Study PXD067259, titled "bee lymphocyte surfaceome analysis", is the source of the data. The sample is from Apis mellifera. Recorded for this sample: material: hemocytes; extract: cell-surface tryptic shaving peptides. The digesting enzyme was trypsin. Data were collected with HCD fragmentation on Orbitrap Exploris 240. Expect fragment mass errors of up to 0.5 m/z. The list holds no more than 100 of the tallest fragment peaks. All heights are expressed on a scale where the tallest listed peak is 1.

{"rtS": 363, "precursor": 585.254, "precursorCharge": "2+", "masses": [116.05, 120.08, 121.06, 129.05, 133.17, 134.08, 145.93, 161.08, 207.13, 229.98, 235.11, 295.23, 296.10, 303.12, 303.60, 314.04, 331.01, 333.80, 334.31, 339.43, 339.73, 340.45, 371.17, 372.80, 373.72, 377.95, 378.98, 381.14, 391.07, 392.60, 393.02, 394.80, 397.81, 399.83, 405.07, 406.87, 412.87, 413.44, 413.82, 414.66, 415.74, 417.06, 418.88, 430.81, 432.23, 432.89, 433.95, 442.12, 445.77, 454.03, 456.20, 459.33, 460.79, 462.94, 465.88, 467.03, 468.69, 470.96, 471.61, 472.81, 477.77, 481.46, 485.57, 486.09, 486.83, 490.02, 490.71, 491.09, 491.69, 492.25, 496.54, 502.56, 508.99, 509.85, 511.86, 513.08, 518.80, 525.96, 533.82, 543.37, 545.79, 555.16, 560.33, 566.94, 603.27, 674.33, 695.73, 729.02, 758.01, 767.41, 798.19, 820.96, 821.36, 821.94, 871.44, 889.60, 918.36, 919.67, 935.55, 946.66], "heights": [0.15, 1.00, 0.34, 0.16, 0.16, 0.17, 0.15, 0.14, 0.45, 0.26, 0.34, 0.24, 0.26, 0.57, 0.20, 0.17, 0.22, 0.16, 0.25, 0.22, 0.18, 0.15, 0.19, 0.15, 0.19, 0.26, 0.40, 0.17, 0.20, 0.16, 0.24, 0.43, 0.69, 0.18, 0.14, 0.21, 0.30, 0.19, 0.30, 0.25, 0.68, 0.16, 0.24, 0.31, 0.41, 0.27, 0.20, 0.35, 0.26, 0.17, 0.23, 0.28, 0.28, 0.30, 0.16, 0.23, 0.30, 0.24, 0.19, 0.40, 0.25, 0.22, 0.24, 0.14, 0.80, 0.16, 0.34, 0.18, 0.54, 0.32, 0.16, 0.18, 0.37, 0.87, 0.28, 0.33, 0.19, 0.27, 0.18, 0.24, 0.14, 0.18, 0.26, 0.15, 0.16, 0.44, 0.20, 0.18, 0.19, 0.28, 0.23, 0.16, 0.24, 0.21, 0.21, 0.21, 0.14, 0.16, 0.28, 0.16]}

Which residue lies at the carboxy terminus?
Arginine (R).

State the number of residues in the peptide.
Its length is 9 residues.

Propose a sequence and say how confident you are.
1. FSNM[Oxidation]NQEQR | very high

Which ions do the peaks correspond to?
- a2, 207.13
- b2, 235.11
- y2, 303.12
- y3, 432.23
- y4, 560.33
- y5, 674.33
- y6, 821.36
- y7, 935.55

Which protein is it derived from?
Innexin (551165, A0A7M7MWB3), residues 221 to 229.

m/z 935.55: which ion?
Assignment for m/z 935.55: y7, i.e. the last 7 residues (NMNQEQR), charge 1+.

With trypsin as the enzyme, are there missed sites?
None.